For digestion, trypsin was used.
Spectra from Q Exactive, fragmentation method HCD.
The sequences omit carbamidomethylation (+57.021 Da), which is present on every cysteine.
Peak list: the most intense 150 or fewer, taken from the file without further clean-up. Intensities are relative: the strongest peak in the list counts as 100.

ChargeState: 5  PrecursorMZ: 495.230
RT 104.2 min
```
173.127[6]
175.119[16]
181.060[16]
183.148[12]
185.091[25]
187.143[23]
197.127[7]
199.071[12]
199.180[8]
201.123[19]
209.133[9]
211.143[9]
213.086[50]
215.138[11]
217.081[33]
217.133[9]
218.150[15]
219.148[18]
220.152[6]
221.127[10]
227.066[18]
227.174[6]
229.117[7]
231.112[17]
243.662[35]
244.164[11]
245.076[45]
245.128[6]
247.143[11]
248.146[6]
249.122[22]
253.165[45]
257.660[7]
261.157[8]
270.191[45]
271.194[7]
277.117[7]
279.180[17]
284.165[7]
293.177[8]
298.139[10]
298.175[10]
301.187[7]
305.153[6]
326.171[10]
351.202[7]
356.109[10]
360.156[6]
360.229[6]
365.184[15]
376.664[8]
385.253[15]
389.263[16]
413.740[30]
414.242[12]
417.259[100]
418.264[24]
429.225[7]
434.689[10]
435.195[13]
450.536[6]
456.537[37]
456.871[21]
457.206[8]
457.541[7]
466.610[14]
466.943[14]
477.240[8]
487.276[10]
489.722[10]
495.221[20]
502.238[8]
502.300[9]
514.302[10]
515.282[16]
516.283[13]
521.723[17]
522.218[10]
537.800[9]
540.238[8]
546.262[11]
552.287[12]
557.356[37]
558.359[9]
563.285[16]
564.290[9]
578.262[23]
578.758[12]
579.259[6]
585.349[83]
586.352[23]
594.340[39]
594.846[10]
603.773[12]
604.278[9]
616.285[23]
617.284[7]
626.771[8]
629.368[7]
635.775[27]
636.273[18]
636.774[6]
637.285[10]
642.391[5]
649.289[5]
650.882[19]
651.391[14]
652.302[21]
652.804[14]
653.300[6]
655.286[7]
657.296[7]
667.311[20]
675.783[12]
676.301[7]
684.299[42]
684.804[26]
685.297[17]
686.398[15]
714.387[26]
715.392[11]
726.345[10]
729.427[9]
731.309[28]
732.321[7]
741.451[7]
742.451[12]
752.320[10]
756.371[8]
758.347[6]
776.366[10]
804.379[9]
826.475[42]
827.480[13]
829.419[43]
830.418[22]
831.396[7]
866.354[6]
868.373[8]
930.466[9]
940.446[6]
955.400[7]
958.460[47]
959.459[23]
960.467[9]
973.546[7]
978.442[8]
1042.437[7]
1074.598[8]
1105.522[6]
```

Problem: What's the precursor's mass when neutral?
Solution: (m/z − 1.00728) × 5 = 2471.114 Da.

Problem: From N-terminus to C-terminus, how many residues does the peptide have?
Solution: It has 21 residues.

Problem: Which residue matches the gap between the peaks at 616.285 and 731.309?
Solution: The distance between the peaks is 115.024, which fits the residue mass of asparagine (N) with deamidation, 115.027.

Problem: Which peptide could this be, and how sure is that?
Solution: LRFPAEDEFPDLSSHN[+0.9840]NHM[+15.9949]AK
Certainty: 95%
Also possible: none in contention

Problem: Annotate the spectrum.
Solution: 185.091 is internal PD-CO | 201.123 is y2-NH3 | 209.133 is b3++ | 213.086 is internal PD | 217.081 is internal ED-CO | 217.133 is internal FP-CO | 218.150 is y2 | 227.066 is internal ED-H2O | 229.117 is internal DL | 245.076 is internal ED | 245.128 is internal FP | 249.122 is internal EF-CO | 253.165 is b2-NH3 | 257.660 is b4++ | 270.191 is b2 | 271.194 is b2 isotope | 277.117 is internal EF | 293.177 is b5++ | 298.139 is internal PAE | 301.187 is y3-CH4SO | 326.171 is internal PDL | 360.156 is internal FPD | 365.184 is y3 | 389.263 is a3 | 417.259 is b3 | 418.264 is b3 isotope | 434.689 is y7++ | 456.537 is y12+++ | 456.871 is y12+++ isotope | 457.206 is y12+++ 2nd isotope | 457.541 is y12+++ 3rd isotope | 489.722 is y9-CH4SO++ | 502.238 is y4 | 521.723 is y9++ | 546.262 is y10-CH4SO++ | 552.287 is y5-CH4SO | 557.356 is a5 | 558.359 is a5 isotope | 578.262 is y10++ | 578.758 is y10++ isotope | 579.259 is y10++ 2nd isotope | 585.349 is b5 | 586.352 is b5 isotope | 603.773 is y11-CH4SO++ | 604.278 is y11-CH4SO++ isotope | 616.285 is y5 | 617.284 is y5 isotope | 626.771 is y11-H2O++ | 635.775 is y11++ | 636.273 is y11++ isotope | 636.774 is y11++ 2nd isotope | 652.302 is y12-CH4SO++ | 652.804 is y12-CH4SO++ isotope | 653.300 is y12-CH4SO++ 2nd isotope | 667.311 is y6-CH4SO | 675.783 is y12-NH3++ | 684.299 is y12++ | 684.804 is y12++ isotope | 686.398 is a6 | 714.387 is b6 | 715.392 is b6 isotope | 731.309 is y6 | 829.419 is b7 | 830.418 is b7 isotope | 868.373 is y7 | 930.466 is a8 | 940.446 is b8-H2O | 955.400 is y8 | 958.460 is b8 | 959.459 is b8 isotope | 960.467 is b8 2nd isotope | 978.442 is y9-CH4SO | 1042.437 is y9 | 1105.522 is b9